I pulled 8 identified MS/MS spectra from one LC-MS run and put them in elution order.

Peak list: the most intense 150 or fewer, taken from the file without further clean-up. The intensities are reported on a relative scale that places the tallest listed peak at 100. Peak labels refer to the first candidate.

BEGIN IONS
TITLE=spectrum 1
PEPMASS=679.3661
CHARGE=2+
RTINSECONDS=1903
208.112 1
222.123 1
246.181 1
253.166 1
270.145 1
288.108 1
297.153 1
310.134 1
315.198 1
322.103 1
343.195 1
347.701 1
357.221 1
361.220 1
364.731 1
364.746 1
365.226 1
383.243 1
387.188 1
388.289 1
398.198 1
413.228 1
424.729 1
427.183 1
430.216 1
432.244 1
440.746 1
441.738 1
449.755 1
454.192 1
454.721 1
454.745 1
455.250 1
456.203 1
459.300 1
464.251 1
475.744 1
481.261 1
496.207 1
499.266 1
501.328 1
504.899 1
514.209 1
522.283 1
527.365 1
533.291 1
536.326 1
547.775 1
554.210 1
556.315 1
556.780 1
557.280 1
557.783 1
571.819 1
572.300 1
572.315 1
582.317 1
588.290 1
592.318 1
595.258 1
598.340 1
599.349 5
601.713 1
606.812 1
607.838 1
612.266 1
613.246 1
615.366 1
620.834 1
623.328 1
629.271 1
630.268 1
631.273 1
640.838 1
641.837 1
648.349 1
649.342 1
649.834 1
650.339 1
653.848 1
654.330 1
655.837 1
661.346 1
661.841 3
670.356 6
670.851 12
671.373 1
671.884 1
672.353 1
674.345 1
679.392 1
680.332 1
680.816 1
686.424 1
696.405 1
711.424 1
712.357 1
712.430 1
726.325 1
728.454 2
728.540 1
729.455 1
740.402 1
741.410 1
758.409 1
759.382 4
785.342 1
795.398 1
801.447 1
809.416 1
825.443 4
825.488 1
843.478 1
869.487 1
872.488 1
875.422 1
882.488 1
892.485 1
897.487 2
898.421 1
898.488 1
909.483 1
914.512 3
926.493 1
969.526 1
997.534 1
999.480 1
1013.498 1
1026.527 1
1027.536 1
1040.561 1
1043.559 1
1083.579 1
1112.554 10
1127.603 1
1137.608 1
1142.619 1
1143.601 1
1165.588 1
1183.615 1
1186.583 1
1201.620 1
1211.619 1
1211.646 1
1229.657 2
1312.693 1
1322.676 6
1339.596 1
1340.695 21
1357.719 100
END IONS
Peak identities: y(2) +VK 246.181, y(4) +AD 432.244, y(5) +T 533.291, y(7) +PE 759.382, y(10) +LRD 1143.601, y(10)++ 572.300, b(5) 599.349, b(6) +P 696.405, b(7) +E 825.443, b(7)++ 413.228, b(8) +T 926.493, b(9) +A 997.534, b(9)++ 499.266, b(10) +D 1112.554, b(10)++ 556.780, b(11) +V 1211.619, y(3)-H2O 343.195, b(5)-NH3 582.317, b(8)-H2O++ 454.745, b(10)-H2O++ 547.775, a(9) 969.526, parent-H2O++ 670.356, parent-NH3++ 670.851, parent 1357.719, int TADV 387.188, int PETAD 514.209, b(10)++ 13C 557.280, b(10)++ 13C2 557.783
First choice: LTLRDPETADVK (very likely, 90%)
Mass error: -5.3 ppm | Protein match: Complement factor H-like isoform X1 (LOC113064969, A0A6P6M5B8)
Probably co-isolated: QSVEADINGLRR, 2+, precursor 679.37. Ions: y(5) 615.366, b(6) 630.268, y(6) 728.454, y(7) 843.478, y(8) 914.512, y(9) 1043.559, y(10) 1142.619, y(11) 1229.657

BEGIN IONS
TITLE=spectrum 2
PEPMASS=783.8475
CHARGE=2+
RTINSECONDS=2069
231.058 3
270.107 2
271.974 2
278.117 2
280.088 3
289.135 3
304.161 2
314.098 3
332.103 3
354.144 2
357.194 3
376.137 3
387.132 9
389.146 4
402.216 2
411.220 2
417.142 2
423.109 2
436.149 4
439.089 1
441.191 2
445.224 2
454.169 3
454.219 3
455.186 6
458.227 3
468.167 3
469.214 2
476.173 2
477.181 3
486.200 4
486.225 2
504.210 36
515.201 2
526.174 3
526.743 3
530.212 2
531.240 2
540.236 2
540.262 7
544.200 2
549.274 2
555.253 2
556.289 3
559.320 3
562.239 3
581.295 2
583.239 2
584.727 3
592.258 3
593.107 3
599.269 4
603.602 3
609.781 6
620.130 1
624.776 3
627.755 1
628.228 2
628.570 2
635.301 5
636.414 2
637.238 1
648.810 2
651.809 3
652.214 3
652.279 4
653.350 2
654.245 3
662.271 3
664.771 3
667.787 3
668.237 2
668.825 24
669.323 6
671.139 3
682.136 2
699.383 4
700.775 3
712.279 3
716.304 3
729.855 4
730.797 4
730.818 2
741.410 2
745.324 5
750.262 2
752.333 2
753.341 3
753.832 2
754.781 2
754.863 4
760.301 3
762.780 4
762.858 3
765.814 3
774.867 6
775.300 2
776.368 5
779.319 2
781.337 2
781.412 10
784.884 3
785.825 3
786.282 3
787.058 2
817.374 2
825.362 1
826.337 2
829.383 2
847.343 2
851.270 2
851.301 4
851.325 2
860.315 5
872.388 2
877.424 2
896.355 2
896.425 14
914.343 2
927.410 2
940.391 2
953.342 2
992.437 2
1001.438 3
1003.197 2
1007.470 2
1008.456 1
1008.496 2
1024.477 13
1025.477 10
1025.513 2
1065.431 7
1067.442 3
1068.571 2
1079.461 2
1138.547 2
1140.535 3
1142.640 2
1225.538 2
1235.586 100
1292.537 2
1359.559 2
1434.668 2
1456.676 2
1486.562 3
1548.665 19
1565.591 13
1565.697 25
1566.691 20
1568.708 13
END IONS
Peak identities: y(3) +TYK 411.220, y(4) +E 540.262, y(5) +I 653.350, y(7) +GA 781.412, y(8) +D 896.425, y(9) +Q 1024.477, y(10) +N 1138.547, y(11) +P 1235.586, y(12)++ +T 668.825, b(2) +DD 231.058, b(3) +T 332.103, b(7) 786.282, b(9) +GA 914.343, y(9)-NH3 1007.470, y(11)-NH3++ 609.781, b(3)-H2O 314.098, b(5)-NH3 526.174, b(6)-NH3 654.245, int PNQD 455.186, int PNQDGA 583.239, y(12)++ 13C 669.323, y(9) 13C 1025.477
First choice: DDTPNQDGAIETYK (near certain, 99%)
Mass error: -2.6 ppm | Protein match: Complement C3-like (LOC113097363, A0A6P6PBH0)

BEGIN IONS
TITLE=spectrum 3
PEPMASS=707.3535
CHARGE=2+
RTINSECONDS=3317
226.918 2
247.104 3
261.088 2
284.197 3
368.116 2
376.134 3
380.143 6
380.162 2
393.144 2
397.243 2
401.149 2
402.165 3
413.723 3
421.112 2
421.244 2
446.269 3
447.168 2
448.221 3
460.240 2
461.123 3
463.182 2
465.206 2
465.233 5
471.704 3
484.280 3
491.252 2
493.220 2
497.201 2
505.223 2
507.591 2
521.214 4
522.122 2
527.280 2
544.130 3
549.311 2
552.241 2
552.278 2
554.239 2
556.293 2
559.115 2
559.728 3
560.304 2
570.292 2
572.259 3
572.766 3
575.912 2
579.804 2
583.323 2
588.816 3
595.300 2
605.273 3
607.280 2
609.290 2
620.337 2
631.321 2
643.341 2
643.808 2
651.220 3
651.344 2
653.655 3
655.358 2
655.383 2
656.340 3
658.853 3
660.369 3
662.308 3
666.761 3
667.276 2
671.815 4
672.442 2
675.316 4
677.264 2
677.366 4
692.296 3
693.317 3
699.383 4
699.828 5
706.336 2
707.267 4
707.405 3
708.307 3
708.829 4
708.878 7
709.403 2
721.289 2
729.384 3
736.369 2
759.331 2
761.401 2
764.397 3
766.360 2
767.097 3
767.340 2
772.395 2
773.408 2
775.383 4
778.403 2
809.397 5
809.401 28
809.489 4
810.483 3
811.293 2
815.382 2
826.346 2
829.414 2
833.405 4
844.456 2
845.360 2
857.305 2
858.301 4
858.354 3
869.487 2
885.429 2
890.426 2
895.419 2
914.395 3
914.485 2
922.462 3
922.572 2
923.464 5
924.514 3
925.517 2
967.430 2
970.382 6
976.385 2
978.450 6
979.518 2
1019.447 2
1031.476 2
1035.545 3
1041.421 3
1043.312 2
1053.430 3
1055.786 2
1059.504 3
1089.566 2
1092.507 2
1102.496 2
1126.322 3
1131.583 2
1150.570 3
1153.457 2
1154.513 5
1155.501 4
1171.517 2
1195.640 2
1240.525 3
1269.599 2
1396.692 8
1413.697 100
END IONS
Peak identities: y(7) 809.489, y(8) +D 924.514, b(7) 857.305, b(8) +I 970.382, b(9) +A 1041.421, b(9)++ 521.214, b(10) +L 1154.513, parent 1413.697, y(8) 13C 925.517
First choice: (-17.03)-QTNYDHDIALIK (very likely, 90%)
Mass error: -0.8 ppm | Protein match: complement subcomponent C1r (LOC113116767, A0A6P6R503)

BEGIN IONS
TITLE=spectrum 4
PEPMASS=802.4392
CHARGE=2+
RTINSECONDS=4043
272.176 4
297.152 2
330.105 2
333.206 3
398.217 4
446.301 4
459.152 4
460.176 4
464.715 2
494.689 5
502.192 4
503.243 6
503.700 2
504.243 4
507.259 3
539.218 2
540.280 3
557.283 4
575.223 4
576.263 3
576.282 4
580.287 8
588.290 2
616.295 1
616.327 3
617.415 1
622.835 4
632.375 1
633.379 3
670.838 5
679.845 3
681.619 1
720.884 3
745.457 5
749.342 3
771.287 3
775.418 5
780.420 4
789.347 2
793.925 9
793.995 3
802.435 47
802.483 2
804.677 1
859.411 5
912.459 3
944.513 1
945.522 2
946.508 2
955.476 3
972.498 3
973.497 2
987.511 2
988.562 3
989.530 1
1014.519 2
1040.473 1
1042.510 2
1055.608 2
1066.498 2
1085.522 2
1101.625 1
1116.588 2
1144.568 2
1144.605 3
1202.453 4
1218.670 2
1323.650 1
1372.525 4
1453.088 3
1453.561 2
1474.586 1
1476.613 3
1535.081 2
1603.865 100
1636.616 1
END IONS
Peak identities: y(5) 632.375, y(6) +L 745.457, y(9) +LQD 1101.625, b(5) 503.243, b(6) +L 616.327, b(8) +QD 859.411, b(9) +L 972.498, b(12)++ +WIS 679.845, b(9)-NH3 955.476, b(12)-H2O++ 670.838, parent-NH3++ 793.925, parent++ 802.435, parent 1603.865, b(5) 13C 504.243, b(9) 13C 973.497
First choice: KTGTDLQDLWISVK (very likely, 90%)
Mass error: +1.3 ppm | Protein match: Uncharacterized protein LOC113062370 (LOC113062370, A0A6P6LTZ2)

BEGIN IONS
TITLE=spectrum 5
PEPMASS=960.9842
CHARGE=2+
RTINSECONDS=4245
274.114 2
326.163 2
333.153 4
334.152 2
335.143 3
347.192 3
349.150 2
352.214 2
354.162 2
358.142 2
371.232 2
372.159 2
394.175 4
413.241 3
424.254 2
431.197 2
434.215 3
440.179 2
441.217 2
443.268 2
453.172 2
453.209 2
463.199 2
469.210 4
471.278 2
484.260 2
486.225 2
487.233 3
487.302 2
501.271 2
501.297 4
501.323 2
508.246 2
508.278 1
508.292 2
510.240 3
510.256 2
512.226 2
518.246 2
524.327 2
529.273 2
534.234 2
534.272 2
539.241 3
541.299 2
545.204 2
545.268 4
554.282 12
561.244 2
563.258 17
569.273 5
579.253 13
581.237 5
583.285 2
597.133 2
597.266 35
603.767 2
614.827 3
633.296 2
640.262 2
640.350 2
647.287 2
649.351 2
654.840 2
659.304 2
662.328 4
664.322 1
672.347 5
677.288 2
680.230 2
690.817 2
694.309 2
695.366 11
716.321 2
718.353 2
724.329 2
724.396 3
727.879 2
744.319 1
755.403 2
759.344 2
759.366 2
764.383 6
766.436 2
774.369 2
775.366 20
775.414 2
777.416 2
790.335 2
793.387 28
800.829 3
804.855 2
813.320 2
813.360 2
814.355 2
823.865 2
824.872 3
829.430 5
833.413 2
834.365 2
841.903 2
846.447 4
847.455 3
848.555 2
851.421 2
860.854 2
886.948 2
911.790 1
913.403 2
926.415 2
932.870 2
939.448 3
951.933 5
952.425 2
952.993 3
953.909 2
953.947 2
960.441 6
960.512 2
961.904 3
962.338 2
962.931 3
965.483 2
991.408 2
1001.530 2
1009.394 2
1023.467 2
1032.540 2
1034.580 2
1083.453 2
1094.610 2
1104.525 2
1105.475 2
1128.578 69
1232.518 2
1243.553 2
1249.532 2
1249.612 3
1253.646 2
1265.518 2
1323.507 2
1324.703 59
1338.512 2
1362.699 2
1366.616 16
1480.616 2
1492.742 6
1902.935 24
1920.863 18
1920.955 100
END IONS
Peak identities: y(3) +VC(+57.02)R 434.215, y(4) +E 563.258, y(5) +V 662.328, y(6) +L 775.414, y(7) +A 846.447, y(10) +PGQ 1128.578, y(12) +PV 1324.703, y(14)++ +GQ 755.403, b(4) 469.210, b(5) +Q 597.266, b(6) +P 694.309, b(7) +V 793.387, y(7)-NH3 829.430, y(14)-NH3 1492.742, b(3)-H2O 394.175, b(5)-H2O 579.253, b(6)-NH3 677.288, b(7)-H2O 775.366, a(5) 569.273, parent 1920.955, int FGQ 333.153, int ALVE 413.241, y(7) 13C 847.455
First choice: YTFGQPVPGQALVEVC(+57.02)R (near certain, 99%)
Mass error: -1.3 ppm

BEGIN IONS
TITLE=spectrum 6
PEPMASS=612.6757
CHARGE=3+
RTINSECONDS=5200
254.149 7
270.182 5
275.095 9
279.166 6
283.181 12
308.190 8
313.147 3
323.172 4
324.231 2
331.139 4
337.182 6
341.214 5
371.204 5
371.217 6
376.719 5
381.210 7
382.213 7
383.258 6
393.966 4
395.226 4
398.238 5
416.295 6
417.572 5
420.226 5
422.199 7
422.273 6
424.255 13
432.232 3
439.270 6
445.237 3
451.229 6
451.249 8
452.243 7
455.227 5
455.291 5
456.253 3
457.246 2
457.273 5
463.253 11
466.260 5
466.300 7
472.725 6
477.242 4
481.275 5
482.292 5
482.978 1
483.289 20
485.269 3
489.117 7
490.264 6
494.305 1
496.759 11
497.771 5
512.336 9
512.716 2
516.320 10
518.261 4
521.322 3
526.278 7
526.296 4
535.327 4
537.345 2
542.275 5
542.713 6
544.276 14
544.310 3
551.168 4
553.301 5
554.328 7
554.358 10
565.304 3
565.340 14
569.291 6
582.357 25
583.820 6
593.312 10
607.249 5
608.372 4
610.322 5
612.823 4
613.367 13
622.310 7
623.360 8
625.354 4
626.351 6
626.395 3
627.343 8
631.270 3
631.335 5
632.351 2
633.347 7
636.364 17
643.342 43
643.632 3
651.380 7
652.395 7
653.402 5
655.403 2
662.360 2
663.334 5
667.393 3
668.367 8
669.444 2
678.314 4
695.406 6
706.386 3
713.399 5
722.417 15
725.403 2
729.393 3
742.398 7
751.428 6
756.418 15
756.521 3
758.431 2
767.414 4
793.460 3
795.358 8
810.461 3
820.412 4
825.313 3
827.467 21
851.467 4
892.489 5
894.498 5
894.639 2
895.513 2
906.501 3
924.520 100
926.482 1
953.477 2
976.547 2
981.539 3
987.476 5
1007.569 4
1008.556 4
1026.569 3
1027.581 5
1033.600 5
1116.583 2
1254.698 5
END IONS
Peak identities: y(3) +SFK 381.210, y(4) +Y 544.276, y(5) +V 643.342, y(6) +I 756.418, y(7) +A 827.467, y(8) +P 924.520, b(5) 483.289, b(6) +V 582.357, y(8)-H2O 906.501, y(9)-H2O 1007.569, y(9)-NH3 1008.556, y(13)-H2O++ 668.367, y(14)-NH3++ 725.403, b(5)-NH3 466.260, b(6)-NH3 565.340, b(7)-NH3 636.364, b(8)-H2O 722.417, b(9)-H2O 793.460, b(10)-H2O 894.498, int NLVA 398.238, int IVYS 463.253, int PAIVY 544.310
First choice: AALNLVASATPAIVYSFK (very likely, 90%)
Mass error: -7.6 ppm

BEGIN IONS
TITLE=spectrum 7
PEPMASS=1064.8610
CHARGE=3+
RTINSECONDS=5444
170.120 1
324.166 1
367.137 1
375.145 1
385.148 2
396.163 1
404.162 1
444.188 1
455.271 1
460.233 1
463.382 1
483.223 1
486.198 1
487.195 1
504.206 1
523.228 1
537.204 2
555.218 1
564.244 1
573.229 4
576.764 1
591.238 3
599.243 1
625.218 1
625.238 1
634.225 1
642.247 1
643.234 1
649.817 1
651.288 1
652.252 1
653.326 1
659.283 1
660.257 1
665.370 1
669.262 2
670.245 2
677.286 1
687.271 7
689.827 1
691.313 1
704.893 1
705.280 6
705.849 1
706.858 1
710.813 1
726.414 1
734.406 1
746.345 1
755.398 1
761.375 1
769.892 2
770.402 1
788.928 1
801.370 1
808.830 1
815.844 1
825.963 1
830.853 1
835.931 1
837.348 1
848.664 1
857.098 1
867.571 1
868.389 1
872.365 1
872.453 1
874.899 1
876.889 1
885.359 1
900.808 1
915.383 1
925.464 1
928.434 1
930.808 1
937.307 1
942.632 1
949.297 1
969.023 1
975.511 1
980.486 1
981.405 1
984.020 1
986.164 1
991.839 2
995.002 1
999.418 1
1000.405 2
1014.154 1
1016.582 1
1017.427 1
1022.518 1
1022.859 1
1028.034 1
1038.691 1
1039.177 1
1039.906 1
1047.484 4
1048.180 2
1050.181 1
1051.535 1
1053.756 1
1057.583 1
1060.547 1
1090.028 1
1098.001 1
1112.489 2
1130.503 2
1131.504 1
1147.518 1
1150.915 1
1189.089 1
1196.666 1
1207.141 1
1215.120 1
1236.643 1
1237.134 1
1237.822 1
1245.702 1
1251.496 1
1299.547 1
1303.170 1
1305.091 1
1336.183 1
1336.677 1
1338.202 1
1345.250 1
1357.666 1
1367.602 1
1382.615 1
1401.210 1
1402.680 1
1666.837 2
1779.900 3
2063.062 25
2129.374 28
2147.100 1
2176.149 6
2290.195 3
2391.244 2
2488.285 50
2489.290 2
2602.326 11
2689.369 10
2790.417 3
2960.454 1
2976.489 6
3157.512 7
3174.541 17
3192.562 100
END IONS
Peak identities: y(4) 523.228, y(5) +Q 651.288, y(7) +AD 837.348, y(9) +PI 1047.484, y(12)++ +IHL 705.849, y(13)++ +Q 769.892, y(14) +Q 1666.837, y(15) +L 1779.900, y(18) +PSV 2063.062, y(19) +L 2176.149, y(20) +N 2290.195, y(21) +T 2391.244, y(22) +P 2488.285, y(23) +N 2602.326, y(24) +S 2689.369, y(25) +T 2790.417, y(25)+++ 930.808, y(26) +W 2976.489, b(4) 504.206, b(5) +S 591.238, b(6) +N 705.280, b(9) +PTN 1017.427, b(10) +L 1130.503, y(6)-NH3++ 375.145, y(13)-NH3++ 761.375, y(24)-H2O++ 1336.183, b(3)-H2O 385.148, b(4)-H2O 486.198, b(5)-H2O 573.229, b(6)-H2O 687.271, b(8)-H2O 885.359, b(9)-H2O 999.418, b(9)-NH3 1000.405, b(10)-H2O 1112.489, a(6) 677.286, parent 3192.562, b(10) 13C 1131.504, y(24)-H2O++ 13C 1336.677, y(22) 13C 2489.290
First choice: ESWTSNPTNLPSVLQQIHLPIADQSTC(+57.02)R (very likely, 90%)
Mass error: -1.8 ppm

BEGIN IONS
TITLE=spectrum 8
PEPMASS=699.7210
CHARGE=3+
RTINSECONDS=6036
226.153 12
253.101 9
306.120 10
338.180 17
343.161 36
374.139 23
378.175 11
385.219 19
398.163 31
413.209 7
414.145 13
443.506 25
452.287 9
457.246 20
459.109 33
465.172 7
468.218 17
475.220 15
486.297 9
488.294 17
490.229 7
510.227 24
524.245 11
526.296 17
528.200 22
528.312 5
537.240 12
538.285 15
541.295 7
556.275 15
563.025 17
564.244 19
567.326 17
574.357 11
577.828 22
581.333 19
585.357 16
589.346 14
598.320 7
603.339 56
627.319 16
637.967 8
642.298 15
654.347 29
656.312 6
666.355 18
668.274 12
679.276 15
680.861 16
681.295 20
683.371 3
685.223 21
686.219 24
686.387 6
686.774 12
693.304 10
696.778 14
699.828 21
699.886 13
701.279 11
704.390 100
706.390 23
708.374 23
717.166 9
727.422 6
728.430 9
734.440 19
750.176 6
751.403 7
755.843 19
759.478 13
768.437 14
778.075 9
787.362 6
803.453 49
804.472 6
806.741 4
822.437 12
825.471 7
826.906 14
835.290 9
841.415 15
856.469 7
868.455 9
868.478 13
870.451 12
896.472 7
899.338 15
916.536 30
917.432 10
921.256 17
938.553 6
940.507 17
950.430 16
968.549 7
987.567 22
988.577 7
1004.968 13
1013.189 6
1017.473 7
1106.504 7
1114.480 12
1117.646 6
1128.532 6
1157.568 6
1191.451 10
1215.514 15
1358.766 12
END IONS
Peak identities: y(5) 603.339, y(6) +T 704.390, y(7) +V 803.453, y(8) +I 916.536, y(9) +A 987.567, b(3) +DVQ 343.161, b(6) +IVQ 683.371, b(8) +GQ 868.455, y(6)-H2O 686.387, b(5)-NH3 538.285, b(6)-NH3 666.355, int VQGQ 413.209, y(9) 13C 988.577
First choice: DVQIVQGQIEAIVTDLISR (very likely, 90%)
Mass error: -3.1 ppm

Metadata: The study characterises the proteome of rainbow trout coelomic fluid and looks for proteins that explain why salmonid eggs stay viable after ovulation. Coelomic fluid from three salmonid species was compared with ovarian fluid from non-salmonid fishes. Rainbow trout coelomic fluid was also fractionated by gel filtration and anion exchange, and the fractions that preserved egg viability were analysed. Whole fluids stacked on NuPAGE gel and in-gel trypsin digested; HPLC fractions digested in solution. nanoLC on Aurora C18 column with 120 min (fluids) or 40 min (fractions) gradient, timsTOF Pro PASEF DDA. The proteins had been digested by trypsin. The instrument in this experiment was timsTOF Pro.